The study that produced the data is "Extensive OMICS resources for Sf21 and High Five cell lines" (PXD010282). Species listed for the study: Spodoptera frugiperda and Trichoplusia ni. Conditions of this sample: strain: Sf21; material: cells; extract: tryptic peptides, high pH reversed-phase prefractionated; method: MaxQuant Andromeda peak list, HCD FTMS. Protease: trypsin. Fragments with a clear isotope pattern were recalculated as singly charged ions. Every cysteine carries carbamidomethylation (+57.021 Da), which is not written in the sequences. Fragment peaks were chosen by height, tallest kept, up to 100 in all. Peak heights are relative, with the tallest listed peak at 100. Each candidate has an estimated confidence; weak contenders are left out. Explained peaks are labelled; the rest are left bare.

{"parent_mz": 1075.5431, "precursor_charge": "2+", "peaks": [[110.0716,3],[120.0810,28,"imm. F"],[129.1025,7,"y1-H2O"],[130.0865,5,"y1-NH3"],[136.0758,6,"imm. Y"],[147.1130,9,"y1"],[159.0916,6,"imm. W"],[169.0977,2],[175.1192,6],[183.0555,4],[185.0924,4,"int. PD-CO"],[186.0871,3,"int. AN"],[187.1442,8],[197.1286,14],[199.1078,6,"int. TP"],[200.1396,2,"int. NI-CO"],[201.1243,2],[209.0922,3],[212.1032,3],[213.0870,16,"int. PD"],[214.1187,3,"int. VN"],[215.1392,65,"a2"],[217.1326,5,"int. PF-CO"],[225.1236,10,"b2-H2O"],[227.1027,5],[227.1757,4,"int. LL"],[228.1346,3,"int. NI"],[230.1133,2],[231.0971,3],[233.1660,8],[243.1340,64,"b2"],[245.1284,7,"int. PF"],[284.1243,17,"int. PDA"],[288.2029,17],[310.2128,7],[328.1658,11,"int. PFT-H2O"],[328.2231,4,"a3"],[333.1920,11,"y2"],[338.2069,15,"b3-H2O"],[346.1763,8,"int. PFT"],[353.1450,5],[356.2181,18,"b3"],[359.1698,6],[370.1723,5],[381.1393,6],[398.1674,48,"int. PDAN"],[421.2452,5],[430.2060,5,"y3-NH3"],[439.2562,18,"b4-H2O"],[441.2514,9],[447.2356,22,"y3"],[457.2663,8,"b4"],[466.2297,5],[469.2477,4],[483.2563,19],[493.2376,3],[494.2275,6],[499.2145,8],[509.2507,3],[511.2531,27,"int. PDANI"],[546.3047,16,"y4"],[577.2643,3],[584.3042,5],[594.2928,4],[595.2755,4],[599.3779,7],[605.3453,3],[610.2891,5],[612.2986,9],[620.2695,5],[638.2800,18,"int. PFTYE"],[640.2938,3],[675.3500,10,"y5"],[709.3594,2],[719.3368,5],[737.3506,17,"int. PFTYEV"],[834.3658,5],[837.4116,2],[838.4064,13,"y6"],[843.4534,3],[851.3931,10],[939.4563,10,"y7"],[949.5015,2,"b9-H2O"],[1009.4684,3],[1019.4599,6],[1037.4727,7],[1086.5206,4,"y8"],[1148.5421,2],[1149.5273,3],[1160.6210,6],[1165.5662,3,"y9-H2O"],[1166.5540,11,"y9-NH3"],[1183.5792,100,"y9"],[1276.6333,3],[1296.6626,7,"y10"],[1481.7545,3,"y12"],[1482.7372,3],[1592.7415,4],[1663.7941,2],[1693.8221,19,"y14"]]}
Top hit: ELLTPDANIPFTYEVNWK (99%)
Molecular formula: C101H148N22O30
Precursor error: -0.7 ppm
Intensity explained: 71%
Bonds covered: 14 of 17